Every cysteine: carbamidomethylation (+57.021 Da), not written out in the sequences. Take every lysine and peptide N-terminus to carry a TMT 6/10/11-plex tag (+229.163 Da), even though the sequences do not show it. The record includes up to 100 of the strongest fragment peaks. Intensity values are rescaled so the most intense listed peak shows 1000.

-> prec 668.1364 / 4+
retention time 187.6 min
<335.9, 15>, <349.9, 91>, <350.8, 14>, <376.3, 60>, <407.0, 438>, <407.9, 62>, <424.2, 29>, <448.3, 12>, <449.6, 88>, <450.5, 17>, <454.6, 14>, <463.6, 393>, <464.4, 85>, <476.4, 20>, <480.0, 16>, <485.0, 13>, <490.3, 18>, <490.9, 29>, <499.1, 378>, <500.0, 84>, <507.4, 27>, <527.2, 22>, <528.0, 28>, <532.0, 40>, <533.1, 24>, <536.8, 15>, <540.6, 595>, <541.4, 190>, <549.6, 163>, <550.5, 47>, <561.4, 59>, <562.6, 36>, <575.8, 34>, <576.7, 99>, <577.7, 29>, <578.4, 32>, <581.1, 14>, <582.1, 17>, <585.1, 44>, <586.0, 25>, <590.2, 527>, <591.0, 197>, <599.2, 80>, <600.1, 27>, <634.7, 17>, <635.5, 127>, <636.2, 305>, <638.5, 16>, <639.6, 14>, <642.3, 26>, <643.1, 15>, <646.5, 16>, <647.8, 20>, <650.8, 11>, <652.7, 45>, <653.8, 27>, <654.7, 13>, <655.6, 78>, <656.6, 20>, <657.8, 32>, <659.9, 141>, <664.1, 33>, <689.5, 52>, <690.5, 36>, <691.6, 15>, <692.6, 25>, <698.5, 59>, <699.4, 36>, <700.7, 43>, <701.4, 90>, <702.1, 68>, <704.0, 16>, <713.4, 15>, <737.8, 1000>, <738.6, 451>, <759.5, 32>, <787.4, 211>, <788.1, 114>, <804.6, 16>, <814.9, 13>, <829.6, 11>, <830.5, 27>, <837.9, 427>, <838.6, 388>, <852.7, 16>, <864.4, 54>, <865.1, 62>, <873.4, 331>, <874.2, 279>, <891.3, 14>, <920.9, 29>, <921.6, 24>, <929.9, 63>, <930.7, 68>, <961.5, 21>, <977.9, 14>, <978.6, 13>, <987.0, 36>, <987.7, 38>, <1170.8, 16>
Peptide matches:
1) MSLHNLATVFGPTLLRPSEK (confident)
Calculated mass: 2668.5140 Da | Share of listed intensity explained: 41% | Bond coverage: 10 of 19 | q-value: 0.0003 | Protein: Breakpoint cluster region protein (BCR, P11274) | Location: 1198-1217 | Neutral mass: 2668.516 Da | Order taken from the database: M1-L3, F10-G11, P12-R16, P17-E19
Assignments:
349.9  b4 2+
376.3  y1
407.0  b5 2+
463.6  b6 2+
499.1  b7 2+
549.6  b8 2+
561.4  b3
599.2  b9 2+
635.5  y9 2+
689.5  y4
698.5  b4
737.8  y11 2+
787.4  y12 2+
837.9  y13 2+
873.4  y14 2+

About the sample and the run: Organism of origin: Homo sapiens. Recorded for this sample: run type: fraction series; strain: Jurkat; material: cells; health: T-cell acute lymphoblastic leukemia cell line; time: 4 hours; tmt channels: vehicle (DMSO) x3, ALV1 1 µM, ALV2 1 µM; fraction: 8. Proteins were proteolysed with trypsin. MS instrument: Orbitrap Fusion Lumos | fragmentation: CID. Fragment masses are of low resolution, good to about 0.5 m/z.